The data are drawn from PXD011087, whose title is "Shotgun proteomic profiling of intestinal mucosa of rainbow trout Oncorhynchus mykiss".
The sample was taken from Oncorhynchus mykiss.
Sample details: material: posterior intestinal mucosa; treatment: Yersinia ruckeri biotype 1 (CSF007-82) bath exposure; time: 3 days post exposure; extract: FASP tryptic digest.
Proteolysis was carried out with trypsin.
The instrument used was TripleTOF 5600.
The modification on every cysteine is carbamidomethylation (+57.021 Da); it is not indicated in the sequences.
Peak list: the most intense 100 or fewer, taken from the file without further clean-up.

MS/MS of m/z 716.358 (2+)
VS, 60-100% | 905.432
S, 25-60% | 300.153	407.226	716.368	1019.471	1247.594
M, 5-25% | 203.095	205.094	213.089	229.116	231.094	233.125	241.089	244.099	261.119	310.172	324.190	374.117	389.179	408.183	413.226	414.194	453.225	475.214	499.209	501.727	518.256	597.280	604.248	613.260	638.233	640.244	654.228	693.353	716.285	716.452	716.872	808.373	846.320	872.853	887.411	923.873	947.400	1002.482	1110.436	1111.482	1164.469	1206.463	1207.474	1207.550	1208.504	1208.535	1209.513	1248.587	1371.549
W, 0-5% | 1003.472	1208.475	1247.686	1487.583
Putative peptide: AIDINPDSAQPYK
Reliability: firm, 99%
Other contenders: n/a
Modifications: none; Chemical formula: C63H98N16O22; Monoisotopic mass: 1430.7042 Da; Matched intensity: 49%; Cleavages seen: 8 of 12; Observed mass: 1430.701 Da
Peak identities: 310.172 y2; 407.226 y3; 693.353 y6; 808.373 y7; 905.432 y8; 453.225 y8++; 1019.471 y9; 1247.594 y11; 300.153 b3; 518.256 y4-NH3; 887.411 y8-H2O; 501.727 y9-NH3++; 229.116 ID internal; 389.179 QPY internal; 499.209 PDSAQ internal; 1248.587 y11 isotope